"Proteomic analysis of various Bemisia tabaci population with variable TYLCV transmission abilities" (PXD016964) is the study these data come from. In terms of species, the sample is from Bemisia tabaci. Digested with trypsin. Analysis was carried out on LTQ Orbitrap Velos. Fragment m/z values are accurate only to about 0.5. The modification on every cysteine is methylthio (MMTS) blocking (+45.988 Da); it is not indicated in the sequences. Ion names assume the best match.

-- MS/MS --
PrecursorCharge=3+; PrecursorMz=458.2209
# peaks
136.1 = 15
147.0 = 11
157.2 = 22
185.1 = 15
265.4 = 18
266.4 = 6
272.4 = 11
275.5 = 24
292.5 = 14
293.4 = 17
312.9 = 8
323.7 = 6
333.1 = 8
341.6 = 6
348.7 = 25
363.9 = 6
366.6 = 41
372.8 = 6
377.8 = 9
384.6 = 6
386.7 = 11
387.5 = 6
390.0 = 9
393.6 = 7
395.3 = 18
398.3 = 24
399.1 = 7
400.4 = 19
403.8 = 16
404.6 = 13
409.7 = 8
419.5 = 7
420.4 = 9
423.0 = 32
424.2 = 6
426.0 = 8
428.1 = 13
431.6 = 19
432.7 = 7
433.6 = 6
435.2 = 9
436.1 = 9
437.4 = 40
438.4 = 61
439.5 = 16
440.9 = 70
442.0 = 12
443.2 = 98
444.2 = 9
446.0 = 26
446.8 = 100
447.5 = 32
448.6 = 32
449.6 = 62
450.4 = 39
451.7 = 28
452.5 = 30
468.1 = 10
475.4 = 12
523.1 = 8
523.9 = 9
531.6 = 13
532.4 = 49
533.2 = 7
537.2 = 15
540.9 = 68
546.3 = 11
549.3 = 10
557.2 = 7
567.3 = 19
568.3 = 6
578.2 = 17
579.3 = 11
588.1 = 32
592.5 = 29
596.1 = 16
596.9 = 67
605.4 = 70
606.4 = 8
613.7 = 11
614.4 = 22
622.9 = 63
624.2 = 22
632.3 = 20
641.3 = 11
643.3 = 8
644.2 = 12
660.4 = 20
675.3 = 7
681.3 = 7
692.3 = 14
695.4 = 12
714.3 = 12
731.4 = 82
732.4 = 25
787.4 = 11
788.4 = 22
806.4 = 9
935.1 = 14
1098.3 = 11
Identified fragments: {"y_2": 275.5, "y_3": 438.4, "y_5^2": 341.6, "y_8^2": 540.9, "y_9^2": 605.4, "b_2": 293.4, "b_3": 449.6, "b_6": 806.4, "y_3-H2O": 420.4, "a_2": 265.4, "y_6^2 or y_9-H2O^3": 398.3, "prec-H2O^3": 452.5, "y_3 M+1": 439.5}
Top hit: YERENNEYKK (almost certain)
Elemental formula: C59H89N17O21
Precursor mass error: -0.7 ppm
Taxon: Bemisia tabaci